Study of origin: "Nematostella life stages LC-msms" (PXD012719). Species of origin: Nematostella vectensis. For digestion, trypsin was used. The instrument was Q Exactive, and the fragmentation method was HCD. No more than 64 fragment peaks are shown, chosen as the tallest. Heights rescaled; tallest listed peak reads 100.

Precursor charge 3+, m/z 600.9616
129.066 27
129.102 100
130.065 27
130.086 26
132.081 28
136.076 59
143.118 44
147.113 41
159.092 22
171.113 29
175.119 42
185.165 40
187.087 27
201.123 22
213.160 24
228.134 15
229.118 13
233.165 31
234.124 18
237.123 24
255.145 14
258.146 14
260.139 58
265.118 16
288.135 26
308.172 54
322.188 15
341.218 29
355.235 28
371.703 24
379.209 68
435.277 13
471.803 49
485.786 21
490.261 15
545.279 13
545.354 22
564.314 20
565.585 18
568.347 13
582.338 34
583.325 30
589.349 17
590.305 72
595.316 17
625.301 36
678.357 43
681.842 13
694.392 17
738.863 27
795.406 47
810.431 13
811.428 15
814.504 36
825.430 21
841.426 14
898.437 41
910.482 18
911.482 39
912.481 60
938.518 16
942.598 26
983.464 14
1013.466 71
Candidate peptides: {"[Carbamidomethyl]-IHAPNPTDGYNEIFR": "80%", "IH[Carbamidomethyl]APNPTDGYNEIFR": "10%"}
The peaks do not settle the modification site.
Protein match: Uncharacterized protein (NEMVEDRAFT_v1g243058, A7S5T2)
Taxon: Nematostella vectensis
Annotation (first sequence): y(1)+ (175.119) | y(2)+ (322.188) | y(4)+ (564.314) | y(5)+ (678.357) | y(6)+ (841.426) | y(7)+ (898.437) | y(8)+ (1013.466) | b(1)+ (171.113) | b(2)+ (308.172) | b(3)+ (379.209) | b(5)+ (590.305) | a(1)+ (143.118) | Y immonium (136.076)